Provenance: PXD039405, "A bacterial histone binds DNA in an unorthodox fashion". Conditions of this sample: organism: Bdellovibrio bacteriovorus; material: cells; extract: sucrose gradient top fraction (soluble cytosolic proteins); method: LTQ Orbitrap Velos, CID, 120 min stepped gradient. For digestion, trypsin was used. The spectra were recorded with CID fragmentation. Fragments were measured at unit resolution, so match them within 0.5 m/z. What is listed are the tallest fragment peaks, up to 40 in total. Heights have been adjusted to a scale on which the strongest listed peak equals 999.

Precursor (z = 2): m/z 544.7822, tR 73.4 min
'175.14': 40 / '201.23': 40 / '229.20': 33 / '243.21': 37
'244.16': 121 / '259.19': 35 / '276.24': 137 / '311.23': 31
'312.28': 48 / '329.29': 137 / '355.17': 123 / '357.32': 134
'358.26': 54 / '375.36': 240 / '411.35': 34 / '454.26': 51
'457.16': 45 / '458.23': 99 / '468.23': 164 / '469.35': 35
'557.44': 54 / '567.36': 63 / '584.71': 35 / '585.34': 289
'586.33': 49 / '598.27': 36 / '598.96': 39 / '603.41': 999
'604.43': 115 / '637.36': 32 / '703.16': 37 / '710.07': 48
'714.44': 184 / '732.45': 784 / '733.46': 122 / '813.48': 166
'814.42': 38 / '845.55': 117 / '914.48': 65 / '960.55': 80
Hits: {"GADLEVEVTR": 0.99}
Modified residues: none
Calculated mass: 1087.5510 Da
Precursor mass error: -1.0 ppm
Backbone bonds with an ion: 8 of 9
From protein: Putative membrane protein (yvqG, Q6MHB4)
Residues: 79-88
Organism: Bdellovibrio bacteriovorus
Observed mass: 1087.550 Da
Ion assignments: 175.14 (y(1)), 244.16 (b(3)), 259.19 (y(2)-NH3), 276.24 (y(2)), 329.29 (a(4)), 357.32 (b(4) or y(3)-H2O), 375.36 (y(3)), 468.23 (b(5)-H2O), 469.35 (b(5)-H2O+i), 557.44 (a(6)), 567.36 (b(6)-H2O), 585.34 (b(6)), 603.41 (y(5)), 604.43 (y(5)+i), 714.44 (b(7)), 732.45 (y(6)), 733.46 (y(6)+i), 813.48 (b(8)), 814.42 (b(8)+i), 845.55 (y(7)), 914.48 (b(9)), 960.55 (y(8))